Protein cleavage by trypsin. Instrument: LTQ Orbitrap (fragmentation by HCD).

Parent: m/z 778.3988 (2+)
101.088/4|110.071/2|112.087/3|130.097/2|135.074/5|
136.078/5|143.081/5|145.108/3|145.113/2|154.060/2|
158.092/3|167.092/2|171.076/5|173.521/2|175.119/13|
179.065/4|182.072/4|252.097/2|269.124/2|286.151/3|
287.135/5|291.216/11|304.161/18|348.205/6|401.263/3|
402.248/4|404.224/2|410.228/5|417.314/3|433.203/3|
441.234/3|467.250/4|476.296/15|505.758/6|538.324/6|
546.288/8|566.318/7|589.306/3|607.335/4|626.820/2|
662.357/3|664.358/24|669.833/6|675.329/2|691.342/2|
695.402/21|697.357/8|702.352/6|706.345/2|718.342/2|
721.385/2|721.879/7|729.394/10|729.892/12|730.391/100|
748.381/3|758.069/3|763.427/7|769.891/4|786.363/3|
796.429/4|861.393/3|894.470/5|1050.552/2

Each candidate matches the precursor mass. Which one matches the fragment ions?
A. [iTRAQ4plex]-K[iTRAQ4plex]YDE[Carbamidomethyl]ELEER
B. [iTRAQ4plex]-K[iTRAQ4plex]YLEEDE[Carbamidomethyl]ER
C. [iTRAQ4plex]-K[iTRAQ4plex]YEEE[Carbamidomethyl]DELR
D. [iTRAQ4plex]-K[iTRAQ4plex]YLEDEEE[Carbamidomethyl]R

A, i.e. [iTRAQ4plex]-K[iTRAQ4plex]YDE[Carbamidomethyl]ELEER. The b and y ion matches total 12 for A, 5 for B, 4 for C and 3 for D.

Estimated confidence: very likely
Peaks accounted for: 112.087 (imm(R-NH3)), 136.078 (imm(Y)), 145.108 (cleaved tag), 158.092 (y1-NH3), 175.119 (y1), 286.151 (y2-H2O), 287.135 (y2-NH3), 304.161 (y2), 417.314 (b1), 433.203 (y3), 441.234 (b4²⁺), 505.758 (b5²⁺), 546.288 (y4), 626.820 (b7²⁺), 675.329 (y5), 691.342 (b8²⁺), 695.402 (b3), 769.891 (precursor-NH3²⁺), 861.393 (y6)